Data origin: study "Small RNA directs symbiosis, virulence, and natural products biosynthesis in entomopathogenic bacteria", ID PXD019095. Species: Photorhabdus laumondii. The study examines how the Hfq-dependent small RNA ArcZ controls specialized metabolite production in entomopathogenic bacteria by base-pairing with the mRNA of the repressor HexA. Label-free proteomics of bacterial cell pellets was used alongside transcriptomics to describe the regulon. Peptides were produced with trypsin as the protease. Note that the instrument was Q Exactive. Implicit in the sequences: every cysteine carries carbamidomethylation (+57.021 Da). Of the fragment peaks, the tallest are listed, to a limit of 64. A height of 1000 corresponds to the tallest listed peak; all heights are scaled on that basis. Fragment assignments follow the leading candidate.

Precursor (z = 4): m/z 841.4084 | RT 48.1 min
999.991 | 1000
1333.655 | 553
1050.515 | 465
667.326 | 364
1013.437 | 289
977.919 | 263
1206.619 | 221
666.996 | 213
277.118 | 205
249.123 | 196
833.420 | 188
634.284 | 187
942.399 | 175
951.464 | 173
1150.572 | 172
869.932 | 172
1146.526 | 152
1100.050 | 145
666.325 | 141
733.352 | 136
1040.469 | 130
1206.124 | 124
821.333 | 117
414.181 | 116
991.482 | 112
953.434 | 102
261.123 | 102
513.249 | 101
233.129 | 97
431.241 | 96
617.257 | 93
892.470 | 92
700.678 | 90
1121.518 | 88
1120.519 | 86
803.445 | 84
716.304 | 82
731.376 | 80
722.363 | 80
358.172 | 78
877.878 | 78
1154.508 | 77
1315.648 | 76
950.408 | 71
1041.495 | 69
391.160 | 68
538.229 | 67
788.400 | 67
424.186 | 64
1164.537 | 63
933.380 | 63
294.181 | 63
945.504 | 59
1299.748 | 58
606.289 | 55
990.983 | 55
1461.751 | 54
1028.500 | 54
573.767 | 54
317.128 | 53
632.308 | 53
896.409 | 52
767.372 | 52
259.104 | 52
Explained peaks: {"int. PY-CO": 233.129, "a(2)": 249.123, "int. NSG": 259.104, "int. PY": 261.123, "b(2)": 277.118, "y(2)": 294.181, "int. VGC": 317.128, "int. NSGV": 358.172, "b(3)": 391.160, "int. PYY": 424.186, "y(3)": 431.241, "int. PYYN": 538.229, "a(6)": 606.289, "b(6)-NH3": 617.257, "b(6)": 634.284, "int. PYYNK": 666.325, "y(16)+++": 666.996, "y(11)++": 667.326, "y(17)+++": 700.678, "y(5)": 722.363, "y(12)++": 731.376, "b(7)": 733.352, "y(13)++": 788.400, "y(14)++": 869.932, "y(7)": 892.470, "b(9)-NH3": 933.380, "b(9)": 950.408, "y(15)++": 951.464, "y(16)-H2O++": 990.983, "y(16)-H2O++ 13C": 991.482, "y(16)++": 999.991, "y(17)++": 1050.515, "y(18)++": 1100.050, "b(11)-H2O": 1146.526, "y(19)++": 1150.572, "b(11)": 1164.537, "y(22)++": 1315.648, "y(11)": 1333.655}
Best candidate: FENSGVVGCLTVTPYYNKPSQEGLYQHFK
Confidence: 0.99
Could also be: none
Mods: only the fixed ones
Mass error: -1.0 ppm
Explained intensity: 68%
Protein: 4-hydroxy-tetrahydrodipicolinate synthase (dapA, A0A6L9JHR6)
Location: 98-126
Species: Photorhabdus laumondii